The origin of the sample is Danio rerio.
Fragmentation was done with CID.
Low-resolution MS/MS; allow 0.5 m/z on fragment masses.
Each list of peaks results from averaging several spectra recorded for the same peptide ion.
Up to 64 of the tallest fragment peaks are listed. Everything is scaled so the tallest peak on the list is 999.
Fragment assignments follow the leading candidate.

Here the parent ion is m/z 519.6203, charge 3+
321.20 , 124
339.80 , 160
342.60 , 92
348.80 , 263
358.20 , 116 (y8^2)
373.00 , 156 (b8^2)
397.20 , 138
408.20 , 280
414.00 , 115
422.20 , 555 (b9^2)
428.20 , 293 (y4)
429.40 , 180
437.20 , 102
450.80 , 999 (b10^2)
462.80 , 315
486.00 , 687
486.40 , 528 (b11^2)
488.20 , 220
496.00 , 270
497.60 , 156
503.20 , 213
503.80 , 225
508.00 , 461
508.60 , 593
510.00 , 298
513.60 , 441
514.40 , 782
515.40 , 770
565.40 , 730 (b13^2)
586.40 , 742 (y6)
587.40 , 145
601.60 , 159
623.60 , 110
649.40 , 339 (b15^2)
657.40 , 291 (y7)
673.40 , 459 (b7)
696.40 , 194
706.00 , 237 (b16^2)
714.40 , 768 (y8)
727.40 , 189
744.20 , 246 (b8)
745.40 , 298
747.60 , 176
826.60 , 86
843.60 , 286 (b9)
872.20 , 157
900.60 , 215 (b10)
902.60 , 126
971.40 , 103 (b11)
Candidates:
  VIGNM(ox)AAAVGAASPALK	0.99
Chemical formula: C67H117N19O21S; Intensity explained: 45%; Backbone bonds with an ion: 8 of 16